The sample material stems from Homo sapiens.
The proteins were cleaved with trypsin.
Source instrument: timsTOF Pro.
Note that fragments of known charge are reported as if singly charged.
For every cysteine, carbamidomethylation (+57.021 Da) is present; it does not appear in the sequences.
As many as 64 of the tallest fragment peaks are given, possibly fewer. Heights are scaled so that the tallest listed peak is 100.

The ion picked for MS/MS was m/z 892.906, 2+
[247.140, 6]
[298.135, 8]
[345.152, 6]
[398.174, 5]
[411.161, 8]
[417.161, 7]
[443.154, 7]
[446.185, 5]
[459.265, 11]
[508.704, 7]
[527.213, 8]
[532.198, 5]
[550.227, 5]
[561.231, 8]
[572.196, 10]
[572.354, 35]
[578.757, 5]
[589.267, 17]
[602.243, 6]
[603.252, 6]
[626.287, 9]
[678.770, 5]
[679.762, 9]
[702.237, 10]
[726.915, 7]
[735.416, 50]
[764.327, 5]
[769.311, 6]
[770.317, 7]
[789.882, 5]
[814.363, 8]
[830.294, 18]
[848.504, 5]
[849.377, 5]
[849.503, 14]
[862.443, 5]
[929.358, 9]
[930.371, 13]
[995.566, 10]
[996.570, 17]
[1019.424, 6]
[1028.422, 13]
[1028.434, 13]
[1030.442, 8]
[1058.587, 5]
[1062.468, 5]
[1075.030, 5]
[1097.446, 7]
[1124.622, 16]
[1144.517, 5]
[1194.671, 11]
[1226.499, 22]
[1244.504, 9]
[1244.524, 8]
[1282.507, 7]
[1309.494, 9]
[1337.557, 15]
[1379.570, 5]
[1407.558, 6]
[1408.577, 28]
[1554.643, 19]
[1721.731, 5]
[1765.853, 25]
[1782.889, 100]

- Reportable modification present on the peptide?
  Negative.

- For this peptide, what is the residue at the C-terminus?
  Leucine or isoleucine, written L/I.

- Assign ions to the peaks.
  b4 411.161, b6 702.237, b8 830.294, b9 929.358, b10 1028.434, b11-H2O 1097.446, b12-H2O 1226.499, b12 1244.504, a13 1379.570, b13 1407.558, b14 1554.643

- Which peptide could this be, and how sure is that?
  GHESCMGAVVSEYFVL
Probability: 99%

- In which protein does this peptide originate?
  Complement factor B (CFB, P00751), residues 507 to 522.

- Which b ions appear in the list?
  b4, b6, b8, b9, b10, b12, b13 and b14.